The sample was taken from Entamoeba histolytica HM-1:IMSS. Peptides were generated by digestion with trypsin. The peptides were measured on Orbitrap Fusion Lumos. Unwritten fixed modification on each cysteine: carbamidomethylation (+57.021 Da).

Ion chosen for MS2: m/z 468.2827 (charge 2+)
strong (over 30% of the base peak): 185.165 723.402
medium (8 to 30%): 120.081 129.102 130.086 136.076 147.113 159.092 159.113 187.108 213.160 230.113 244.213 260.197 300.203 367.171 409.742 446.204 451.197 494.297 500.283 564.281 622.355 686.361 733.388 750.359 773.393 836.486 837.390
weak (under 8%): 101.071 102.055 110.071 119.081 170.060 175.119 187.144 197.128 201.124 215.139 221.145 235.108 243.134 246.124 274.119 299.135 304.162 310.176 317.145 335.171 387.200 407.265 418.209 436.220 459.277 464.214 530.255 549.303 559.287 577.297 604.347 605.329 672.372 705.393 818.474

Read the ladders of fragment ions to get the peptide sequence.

Precursor (2+) at m/z 468.2827: neutral mass 934.551 Da.

Series: y; read from: C-terminus; start: water plus a proton (19.018):
y1 147.113: +128.095 = K
y2 260.197: +113.084 = L/I
y3 407.265: +147.068 = F
y4 494.297: +87.032 = S
y5 622.355: +128.058 = Q
y6 723.402: +101.047 = T
y7 836.486: +113.084 = L/I
From the last y ion to the whole peptide (MH+): 99.07 = V

Result: VLTQSFIK, 934.549 Da (calculated). The ladders do not distinguish L from I.

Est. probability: 0.99
Explained peaks:
imm. Q 101.071
imm. F 120.081
y1-H2O 129.102
y1-NH3 130.086
y1 147.113
a2 185.165
int LT-CO 187.144
int LT-H2O 197.128
b2 213.160
int LT 215.139
int TQ 230.113
int SF 235.108
y2 260.197
int TQS-H2O 299.135
int TQS 317.145
y3 407.265
y7-H2O^2 409.742
p-H2O^2 459.277
int TQSF 464.214
y4 494.297
y5-H2O 604.347
y5-NH3 605.329
y5 622.355
y6-H2O 705.393
y6 723.402
y7-H2O 818.474
y7 836.486
Probably co-isolated: VSWLM[Oxidation]ER (2+, m/z 468.73): y1 175.119, b2 187.108, y2 304.162, y3 451.197, y4 564.281, y5 750.359, y6 837.390